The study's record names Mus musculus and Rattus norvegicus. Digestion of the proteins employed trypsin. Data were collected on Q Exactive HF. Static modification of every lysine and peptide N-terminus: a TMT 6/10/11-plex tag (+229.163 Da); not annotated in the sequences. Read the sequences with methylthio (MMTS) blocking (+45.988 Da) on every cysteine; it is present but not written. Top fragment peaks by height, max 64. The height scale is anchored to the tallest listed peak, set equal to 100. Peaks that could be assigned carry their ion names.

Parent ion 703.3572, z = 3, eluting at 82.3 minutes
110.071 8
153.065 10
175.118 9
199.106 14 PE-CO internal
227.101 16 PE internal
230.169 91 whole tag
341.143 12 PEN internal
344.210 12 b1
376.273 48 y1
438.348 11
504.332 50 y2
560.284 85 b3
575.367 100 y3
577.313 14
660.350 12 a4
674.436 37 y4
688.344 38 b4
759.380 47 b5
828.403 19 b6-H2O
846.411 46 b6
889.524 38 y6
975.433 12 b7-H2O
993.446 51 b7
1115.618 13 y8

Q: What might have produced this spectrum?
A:
1. NTDQASM(+15.99)PENTVAQK: firm, 99%

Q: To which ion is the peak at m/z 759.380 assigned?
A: m/z 759.380 is labelled b5, which refers to the first 5 residues (NTDQA), charge 1+.

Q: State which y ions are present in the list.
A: y1, y2, y3, y4, y6 and y8.

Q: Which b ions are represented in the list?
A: b1, b3, b4, b5, b6 and b7.

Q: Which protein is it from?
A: Myosin-10 (Myh10, Q61879, Mus musculus), residues 366 to 380 (other genes whose proteins hold it: 3).